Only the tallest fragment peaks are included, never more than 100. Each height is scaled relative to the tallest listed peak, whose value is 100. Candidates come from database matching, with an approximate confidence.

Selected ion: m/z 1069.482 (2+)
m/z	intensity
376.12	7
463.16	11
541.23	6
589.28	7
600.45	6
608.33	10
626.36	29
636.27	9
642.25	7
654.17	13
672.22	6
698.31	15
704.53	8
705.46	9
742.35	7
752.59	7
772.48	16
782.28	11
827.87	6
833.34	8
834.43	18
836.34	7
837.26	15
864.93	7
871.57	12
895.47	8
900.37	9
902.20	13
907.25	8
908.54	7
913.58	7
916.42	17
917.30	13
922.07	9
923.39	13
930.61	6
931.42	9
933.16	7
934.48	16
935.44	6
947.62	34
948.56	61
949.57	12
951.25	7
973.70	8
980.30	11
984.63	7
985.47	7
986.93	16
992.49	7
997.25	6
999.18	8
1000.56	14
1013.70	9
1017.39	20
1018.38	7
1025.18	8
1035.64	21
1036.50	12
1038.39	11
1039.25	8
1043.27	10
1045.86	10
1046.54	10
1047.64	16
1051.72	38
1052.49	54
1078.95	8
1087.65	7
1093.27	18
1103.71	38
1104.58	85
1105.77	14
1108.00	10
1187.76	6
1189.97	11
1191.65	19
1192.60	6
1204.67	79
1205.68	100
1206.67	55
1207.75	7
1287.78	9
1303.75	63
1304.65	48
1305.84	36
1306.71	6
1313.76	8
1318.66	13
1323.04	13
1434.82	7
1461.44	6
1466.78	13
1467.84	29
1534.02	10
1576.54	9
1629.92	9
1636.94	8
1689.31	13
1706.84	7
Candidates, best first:
1. YDN[Deamidated]DYYVTGVNESNATALK	90%
Modified residues: deamidation on N3
Chemical formula: C93H136N22O36
Source protein: LPXTG-motif cell wall anchor domain-containing protein/fimbrial isopeptide formation D2 domain-containing protein (SAMN02745229_01516, A0A1M5YIL5)
Species: Butyrivibrio fibrisolvens
Neutral mass: 2136.949 Da
Residues the ladder does not order: Y1-D4, N11-E12, S13-A15, T16-K19
What each peak is:
* 376.12 = b3-H2O
* 600.45 = y6-NH3
* 672.22 = b5
* 704.53 = y7
* 916.42 = b7-H2O
* 934.48 = b7
* 935.44 = b7 13C
* 947.62 = y9
* 1035.64 = b8
* 1036.50 = b8 13C
* 1046.54 = y10
* 1103.71 = y11
* 1187.76 = y12-NH3
* 1191.65 = b10
* 1192.60 = b10 13C
* 1204.67 = y12
* 1303.75 = y13
* 1304.65 = y13 13C
* 1434.82 = b12
* 1466.78 = y14
* 1629.92 = y15
* 1706.84 = b15

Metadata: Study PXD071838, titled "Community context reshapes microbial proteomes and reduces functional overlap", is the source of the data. The enzyme used for digestion was trypsin. The experiment used CID for fragmentation. Fragments were measured at unit resolution, so match them within 0.5 m/z.